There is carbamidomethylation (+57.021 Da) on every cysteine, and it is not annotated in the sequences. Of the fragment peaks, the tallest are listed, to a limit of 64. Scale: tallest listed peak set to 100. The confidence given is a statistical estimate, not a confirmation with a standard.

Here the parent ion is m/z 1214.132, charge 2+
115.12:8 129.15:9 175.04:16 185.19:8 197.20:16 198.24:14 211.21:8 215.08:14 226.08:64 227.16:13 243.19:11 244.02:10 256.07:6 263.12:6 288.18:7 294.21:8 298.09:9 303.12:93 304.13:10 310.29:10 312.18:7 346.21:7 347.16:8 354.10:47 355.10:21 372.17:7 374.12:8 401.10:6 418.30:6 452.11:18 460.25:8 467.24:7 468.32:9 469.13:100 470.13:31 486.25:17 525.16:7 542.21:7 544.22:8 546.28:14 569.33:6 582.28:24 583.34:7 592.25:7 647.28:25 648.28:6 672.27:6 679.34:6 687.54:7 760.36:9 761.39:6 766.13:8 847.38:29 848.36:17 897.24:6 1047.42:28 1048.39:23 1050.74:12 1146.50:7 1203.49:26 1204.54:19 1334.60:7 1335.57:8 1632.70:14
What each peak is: y(1) at 175.04; y(2) at 303.12; y(3) at 418.30; y(5) at 546.28; y(6) at 647.28; y(7) at 760.36; y(8) at 847.38; y(10) at 1047.42; y(11) at 1146.50; y(12) at 1203.49; y(13) at 1334.60; y(20)^2 at 1050.74; b(2) at 215.08; y(3)-NH3 at 401.10; b(2)-H2O at 197.20; b(3)-H2O at 310.29; a(5) at 525.16; y(6) M+1 at 648.28; y(8) M+1 at 848.36; y(10) M+1 at 1048.39; y(12) M+1 at 1204.54; y(13) M+1 at 1335.57
Candidate: ITLPQQDPSLMGVTVSITGADQR (99%)
Modifications: none
Formula: C103H175N29O36S
Monoisotopic mass: 2426.2475 Da
Intensity explained: 40%
Cleavages seen: 13 of 22
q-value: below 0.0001
Residues the ladder does not order: I1-T2, P4-L10, T14-V15, G19-A20

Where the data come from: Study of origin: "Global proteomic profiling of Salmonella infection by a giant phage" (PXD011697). Taxon: Salmonella phage SPN3US. Experimental condition: material: cells; medium: M9CA medium with glucose. The digestion used trypsin. Data acquired on Orbitrap Fusion Lumos. Fragments were measured at unit resolution, so match them within 0.5 m/z.